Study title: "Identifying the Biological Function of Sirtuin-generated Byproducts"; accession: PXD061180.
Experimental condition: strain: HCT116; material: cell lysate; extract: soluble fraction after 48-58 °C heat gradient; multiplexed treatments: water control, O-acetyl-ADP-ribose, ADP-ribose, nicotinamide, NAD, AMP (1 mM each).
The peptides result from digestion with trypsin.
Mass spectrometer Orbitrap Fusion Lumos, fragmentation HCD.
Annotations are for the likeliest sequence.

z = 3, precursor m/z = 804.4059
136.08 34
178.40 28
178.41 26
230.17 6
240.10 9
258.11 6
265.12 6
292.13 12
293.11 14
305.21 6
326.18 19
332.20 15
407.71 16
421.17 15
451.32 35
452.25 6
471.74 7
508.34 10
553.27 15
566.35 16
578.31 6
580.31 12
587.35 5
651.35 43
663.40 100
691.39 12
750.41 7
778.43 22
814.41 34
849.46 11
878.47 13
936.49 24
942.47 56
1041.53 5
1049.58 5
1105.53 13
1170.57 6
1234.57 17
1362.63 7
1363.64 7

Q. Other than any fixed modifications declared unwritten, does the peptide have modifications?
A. Yes, the peptide is modified: a TMTpro tag on the N-terminus, oxidation on M1 and a TMTpro tag on K15.

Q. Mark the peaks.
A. y1 at 451.32 | y2 at 566.35 | y3 at 663.40 | y3++ at 332.20 | y4 at 778.43 | y5 at 849.46 | y6 at 936.49 | y7 at 1049.58 | b1 at 452.25 | b2 at 580.31 | b3 at 651.35 | b4 at 814.41 | b5 at 942.47 | b6 at 1105.53 | b7 at 1234.57 | b8 at 1362.63 | b3-CH4SO at 587.35 | b4-CH4SO at 750.41 | b5-CH4SO at 878.47 | b6-CH4SO at 1041.53 | b7-CH4SO at 1170.57 | EQ-H2O internal at 240.10 | EQ internal at 258.11 | YE-CO internal at 265.12 | YQ internal at 292.13 | YE internal at 293.11 | QYE internal at 421.17 | imm(Y) at 136.08 | intact tag at 305.21 | b8 M+1 at 1363.64

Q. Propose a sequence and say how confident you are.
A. (+304.21)-M(+15.99)QAYQYEQISADPDK(+304.21)
Probability: 0.99
Next best: none

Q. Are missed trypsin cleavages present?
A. None were missed.

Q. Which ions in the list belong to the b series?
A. b1, b2, b3, b4, b5, b6, b7 and b8.

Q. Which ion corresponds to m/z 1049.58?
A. Ion: y7. m/z: 1049.58. Corresponds to the last 7 residues (ISADPDK), charge 1+.